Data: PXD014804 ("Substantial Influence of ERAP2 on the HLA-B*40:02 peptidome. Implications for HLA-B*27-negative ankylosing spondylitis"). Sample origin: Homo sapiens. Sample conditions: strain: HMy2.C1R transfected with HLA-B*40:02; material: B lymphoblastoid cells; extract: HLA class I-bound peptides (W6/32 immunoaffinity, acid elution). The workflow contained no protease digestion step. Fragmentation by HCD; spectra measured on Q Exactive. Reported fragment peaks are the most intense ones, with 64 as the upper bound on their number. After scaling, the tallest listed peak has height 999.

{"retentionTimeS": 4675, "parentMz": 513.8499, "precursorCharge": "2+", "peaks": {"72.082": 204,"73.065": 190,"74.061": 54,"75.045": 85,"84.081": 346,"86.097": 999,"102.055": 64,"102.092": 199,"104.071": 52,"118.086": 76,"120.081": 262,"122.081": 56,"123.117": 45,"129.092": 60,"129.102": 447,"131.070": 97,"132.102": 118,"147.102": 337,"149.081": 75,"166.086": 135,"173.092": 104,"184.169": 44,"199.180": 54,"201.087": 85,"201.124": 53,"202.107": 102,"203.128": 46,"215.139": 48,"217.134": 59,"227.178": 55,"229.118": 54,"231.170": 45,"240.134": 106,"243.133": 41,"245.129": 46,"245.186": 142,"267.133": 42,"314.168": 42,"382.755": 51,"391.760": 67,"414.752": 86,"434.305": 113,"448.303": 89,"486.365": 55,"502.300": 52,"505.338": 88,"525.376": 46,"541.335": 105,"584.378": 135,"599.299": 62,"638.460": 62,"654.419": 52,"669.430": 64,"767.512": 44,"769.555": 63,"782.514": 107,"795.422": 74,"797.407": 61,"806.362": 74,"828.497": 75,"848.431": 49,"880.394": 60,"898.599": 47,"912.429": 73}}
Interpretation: KEIVAIKIL (favoured, 80%) or KEALVKLLL (outside chance, 10%)
More than one peptide fits the precursor and some of the fragments.
Observed mass: 1025.685 Da
Peak identities (first sequence): 72.082 = immonium V; 84.081 = immonium K-NH3; 86.097 = immonium L/I; 102.055 = immonium E; 132.102 = y1; 227.178 = y2-H2O; 240.134 = b2-H2O; 245.186 = y2; 382.755 = b7-H2O++; 391.760 = b7++; 448.303 = b8++; 486.365 = y4; 505.338 = p-NH3++; 541.335 = b5; 654.419 = b6; 769.555 = y7; 782.514 = b7; 898.599 = y8